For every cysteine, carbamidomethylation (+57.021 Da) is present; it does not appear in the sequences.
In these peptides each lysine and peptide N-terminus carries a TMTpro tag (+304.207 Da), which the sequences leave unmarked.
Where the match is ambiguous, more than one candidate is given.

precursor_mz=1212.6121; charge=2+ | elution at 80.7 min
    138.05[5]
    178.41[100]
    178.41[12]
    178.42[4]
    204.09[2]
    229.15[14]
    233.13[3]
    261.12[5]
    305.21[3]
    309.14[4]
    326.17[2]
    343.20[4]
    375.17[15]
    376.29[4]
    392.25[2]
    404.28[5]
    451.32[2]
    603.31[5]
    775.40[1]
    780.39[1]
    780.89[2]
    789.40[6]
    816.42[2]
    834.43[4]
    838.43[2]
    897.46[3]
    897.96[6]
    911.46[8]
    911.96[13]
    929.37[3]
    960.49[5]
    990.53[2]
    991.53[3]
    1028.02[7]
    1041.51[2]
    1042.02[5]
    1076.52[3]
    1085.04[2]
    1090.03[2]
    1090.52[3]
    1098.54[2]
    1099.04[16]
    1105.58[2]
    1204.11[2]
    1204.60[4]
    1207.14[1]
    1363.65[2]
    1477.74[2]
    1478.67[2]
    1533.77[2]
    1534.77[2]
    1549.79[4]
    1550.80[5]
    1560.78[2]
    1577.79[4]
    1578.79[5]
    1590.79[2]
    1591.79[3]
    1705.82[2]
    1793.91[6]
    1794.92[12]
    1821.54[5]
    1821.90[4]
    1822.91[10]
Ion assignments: 229.15 = y2, 343.20 = y3, 603.31 = y5, 1590.79 = y15, 1705.82 = y16, 404.28 = b1, 834.43 = b4, 990.53 = b5, 1577.79 = b12, 789.40 = b12++, 1821.90 = b14, 911.46 = b14++, 1041.51 = b16++, 1098.54 = b17++, 326.17 = y3-NH3, 816.42 = b4-H2O, 780.39 = b12-H2O++, 1090.03 = b17-NH3++, 376.29 = a1, 1549.79 = a12, 1793.91 = a14, 375.17 = internal-PYN, 305.21 = whole tag, 780.89 = b12-H2O++ M+1, 911.96 = b14++ M+1, 1042.02 = b16++ M+1, 1550.80 = a12 M+1, 1578.79 = b12 M+1, 1591.79 = y15 M+1, 1794.92 = a14 M+1
Candidate: VWEDRPSSAGSTPFPYNPL (very likely, 90%)
Share of listed intensity explained: 40%; Bond coverage: 8 of 18; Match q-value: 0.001; Organism: Homo sapiens; Precursor neutral mass: 2423.210 Da; Termini: one end was not made by the enzyme

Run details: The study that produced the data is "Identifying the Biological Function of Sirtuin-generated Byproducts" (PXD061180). The sample originates from Homo sapiens. Recorded for this sample: strain: HCT116; material: cell lysate; extract: soluble fraction after 48-58 °C heat gradient; multiplexed treatments: water control, O-acetyl-ADP-ribose, ADP-ribose, nicotinamide, NAD, AMP (1 mM each). Digestion of the proteins employed trypsin. The instrument in this experiment was Orbitrap Fusion Lumos; ions were fragmented by HCD.